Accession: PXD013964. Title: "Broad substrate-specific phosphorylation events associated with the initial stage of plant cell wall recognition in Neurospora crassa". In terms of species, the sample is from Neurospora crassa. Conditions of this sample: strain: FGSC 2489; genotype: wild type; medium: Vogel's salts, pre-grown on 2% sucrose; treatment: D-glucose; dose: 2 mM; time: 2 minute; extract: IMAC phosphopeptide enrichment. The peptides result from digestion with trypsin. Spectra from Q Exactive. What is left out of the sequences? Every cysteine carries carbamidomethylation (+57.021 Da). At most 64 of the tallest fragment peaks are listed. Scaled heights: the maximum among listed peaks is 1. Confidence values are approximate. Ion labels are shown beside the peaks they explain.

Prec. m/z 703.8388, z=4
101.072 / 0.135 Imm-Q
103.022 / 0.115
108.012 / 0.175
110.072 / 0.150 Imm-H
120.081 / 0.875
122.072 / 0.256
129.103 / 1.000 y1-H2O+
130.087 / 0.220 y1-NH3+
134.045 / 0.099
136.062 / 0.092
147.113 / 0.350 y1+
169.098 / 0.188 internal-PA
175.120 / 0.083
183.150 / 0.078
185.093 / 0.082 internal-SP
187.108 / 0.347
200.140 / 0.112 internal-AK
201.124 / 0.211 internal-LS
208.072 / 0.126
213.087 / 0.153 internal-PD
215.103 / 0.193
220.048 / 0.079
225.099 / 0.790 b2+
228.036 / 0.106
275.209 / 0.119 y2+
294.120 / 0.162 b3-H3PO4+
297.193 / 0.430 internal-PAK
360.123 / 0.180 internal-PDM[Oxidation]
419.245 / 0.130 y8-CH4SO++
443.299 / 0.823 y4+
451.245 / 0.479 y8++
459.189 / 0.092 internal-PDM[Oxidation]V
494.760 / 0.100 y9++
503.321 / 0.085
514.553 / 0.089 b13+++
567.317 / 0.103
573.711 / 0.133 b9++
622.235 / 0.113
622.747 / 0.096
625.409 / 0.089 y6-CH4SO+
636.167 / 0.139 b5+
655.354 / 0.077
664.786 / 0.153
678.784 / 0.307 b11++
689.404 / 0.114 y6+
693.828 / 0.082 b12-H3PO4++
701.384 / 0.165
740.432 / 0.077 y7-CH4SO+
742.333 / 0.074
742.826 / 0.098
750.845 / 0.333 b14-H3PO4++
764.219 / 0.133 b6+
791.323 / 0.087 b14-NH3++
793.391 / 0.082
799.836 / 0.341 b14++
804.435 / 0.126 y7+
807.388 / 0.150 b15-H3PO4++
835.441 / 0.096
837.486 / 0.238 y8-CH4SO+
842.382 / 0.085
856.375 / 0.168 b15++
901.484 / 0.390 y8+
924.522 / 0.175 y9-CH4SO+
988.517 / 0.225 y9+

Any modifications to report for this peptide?
Yes. Mods: phosphorylation on S3 and oxidation on M20.

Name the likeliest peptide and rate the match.
SHS[Phospho]EDQPREPIQGGLLSPDM[Oxidation]VPAKK
Est. probability: 99%